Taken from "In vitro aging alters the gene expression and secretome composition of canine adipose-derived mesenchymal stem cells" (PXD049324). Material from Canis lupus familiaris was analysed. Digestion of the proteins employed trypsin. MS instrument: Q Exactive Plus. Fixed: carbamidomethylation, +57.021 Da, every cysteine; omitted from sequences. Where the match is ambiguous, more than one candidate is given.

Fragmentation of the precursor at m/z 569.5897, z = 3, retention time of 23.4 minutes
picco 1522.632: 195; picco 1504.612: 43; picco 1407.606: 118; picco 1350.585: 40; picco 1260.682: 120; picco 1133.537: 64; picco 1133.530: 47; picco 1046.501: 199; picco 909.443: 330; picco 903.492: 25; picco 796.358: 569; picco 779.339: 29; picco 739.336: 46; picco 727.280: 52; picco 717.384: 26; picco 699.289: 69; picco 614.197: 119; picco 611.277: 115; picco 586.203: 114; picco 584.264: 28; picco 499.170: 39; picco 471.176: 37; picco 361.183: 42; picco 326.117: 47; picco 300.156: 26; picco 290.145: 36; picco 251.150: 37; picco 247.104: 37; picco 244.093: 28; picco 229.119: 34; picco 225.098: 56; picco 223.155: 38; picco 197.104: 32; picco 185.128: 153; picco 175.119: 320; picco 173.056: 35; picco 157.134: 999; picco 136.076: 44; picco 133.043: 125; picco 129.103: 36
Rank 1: AIDGGCSHLGQSYADR
Posterior probability: 0.99
Alternative assignments: n/a
Modified residues: only the fixed ones; Formula: C69H107N23O26S; Bonds covered: 12 of 15; Precursor neutral mass: 1705.747 Da; Cleavage: one end was not made by the enzyme
Ion assignments: C(cam) immonium 133.04 | Y immonium 136.08 | a2 157.13 | int DG 173.06 | y1 175.12 | b2 185.13 | int SH-CO 197.10 | int HL-CO 223.16 | int SH 225.10 | int ID 229.12 | int HL 251.15 | y2 290.15 | b3 300.16 | y3 361.18 | y5 611.28 | y6 739.34 | y7-NH3 779.34 | y7 796.36 | y8 909.44 | y9 1046.50 | y10 1133.53 | y12 1350.59 | y13 1407.61 | y14-H2O 1504.61 | y14 1522.63